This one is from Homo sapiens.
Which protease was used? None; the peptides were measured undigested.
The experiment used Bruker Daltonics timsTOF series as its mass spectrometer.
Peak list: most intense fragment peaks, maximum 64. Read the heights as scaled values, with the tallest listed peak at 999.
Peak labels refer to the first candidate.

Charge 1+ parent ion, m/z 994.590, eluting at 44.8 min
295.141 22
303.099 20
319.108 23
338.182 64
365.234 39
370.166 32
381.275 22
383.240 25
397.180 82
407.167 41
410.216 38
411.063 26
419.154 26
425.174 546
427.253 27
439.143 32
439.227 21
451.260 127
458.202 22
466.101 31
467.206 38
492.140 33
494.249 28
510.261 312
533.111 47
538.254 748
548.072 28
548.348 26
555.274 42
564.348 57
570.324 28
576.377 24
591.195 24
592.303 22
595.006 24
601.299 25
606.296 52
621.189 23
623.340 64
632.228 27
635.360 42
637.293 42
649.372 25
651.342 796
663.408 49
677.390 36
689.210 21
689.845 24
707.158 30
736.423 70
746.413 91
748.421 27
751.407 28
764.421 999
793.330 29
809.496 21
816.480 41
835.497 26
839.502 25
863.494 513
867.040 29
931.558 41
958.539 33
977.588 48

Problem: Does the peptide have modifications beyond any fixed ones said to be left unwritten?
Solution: No, there is none to report.

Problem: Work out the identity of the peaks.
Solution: internal SHI 338.18 | a4 397.18 | b4-H2O 407.17 | b4 425.17 | internal SHII 451.26 | a5 510.26 | b5 538.25 | a6 623.34 | b6 651.34 | a7 736.42 | b7-H2O 746.41 | b7 764.42 | a8 835.50 | b8 863.49

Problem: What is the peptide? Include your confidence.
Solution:
1. AESHIILVL: 95%

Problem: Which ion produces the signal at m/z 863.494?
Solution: The peak at m/z 863.494 is the ion b8, which here means the first 8 residues (AESHIILV), charge 1+.

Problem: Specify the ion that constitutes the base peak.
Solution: The ion observed at m/z 764.421 is b7. It represents the first 7 residues (AESHIIL), charge 1+.